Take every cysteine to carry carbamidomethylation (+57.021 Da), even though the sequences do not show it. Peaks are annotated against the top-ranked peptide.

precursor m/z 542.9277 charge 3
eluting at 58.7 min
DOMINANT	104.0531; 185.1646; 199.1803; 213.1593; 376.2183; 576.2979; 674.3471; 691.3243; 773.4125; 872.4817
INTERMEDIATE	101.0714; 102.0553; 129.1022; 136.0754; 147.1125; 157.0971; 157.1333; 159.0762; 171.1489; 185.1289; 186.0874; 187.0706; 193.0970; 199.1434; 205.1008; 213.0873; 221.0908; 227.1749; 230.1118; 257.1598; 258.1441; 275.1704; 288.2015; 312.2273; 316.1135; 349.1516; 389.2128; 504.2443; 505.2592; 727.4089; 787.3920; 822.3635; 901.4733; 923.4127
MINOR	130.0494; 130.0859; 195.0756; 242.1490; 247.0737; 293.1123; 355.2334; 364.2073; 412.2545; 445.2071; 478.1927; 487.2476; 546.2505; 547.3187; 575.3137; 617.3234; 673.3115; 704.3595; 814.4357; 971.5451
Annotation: {"Imm-Q": 101.07, "Imm-E": 102.06, "Imm-M": 104.05, "y1-H2O": 129.10, "y1-NH3": 130.09, "Imm-Y": 136.08, "y1": 147.11, "a2": 199.18, "b2": 227.17, "y2-H2O": 257.16, "y2-NH3": 258.14, "y2": 275.17, "internal-DAE": 316.11, "internal-QGY": 349.15, "b3": 355.23, "y3": 376.22, "b4": 412.25, "internal-QGYE": 478.19, "y4-H2O": 487.25, "y4": 505.26, "a5": 547.32, "b5": 575.31, "y5": 576.30, "y6-H2O": 673.31, "y6": 691.32, "b6": 704.36, "b7-H2O": 787.39, "y7": 822.36, "y8": 923.41}
Potential peptides:
#1 LLQGYETMDAETQK	99%
Modified residues: none; Theoretical neutral mass: 1625.7607 Da; Precursor error: +0.4 ppm; Share of listed intensity explained: 43%; Observed mass: 1625.761 Da; Residues whose order the peaks leave open: none
Apparently also in the isolation window: IVVVGLDNAGK, charge 2, m/z 542.82; its peaks: b2 213.16, b3 312.23, y4 389.21, y6 617.32, y7 674.35, y8 773.41, y9 872.48, y10 971.55

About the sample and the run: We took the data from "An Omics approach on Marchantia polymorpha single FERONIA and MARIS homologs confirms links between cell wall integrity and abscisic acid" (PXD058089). Organism of origin: Marchantia polymorpha. Sample conditions: run type: fraction series; material: thallus with rhizoids; pooled conditions: Tak-1, Tak-2, Mpfer-1, Mpmri-1; extract: strong cation exchange fractionation; fraction: SCX fraction 5. Proteolysis: trypsin. Spectra were acquired by HCD fragmentation; the instrument was Q Exactive Plus.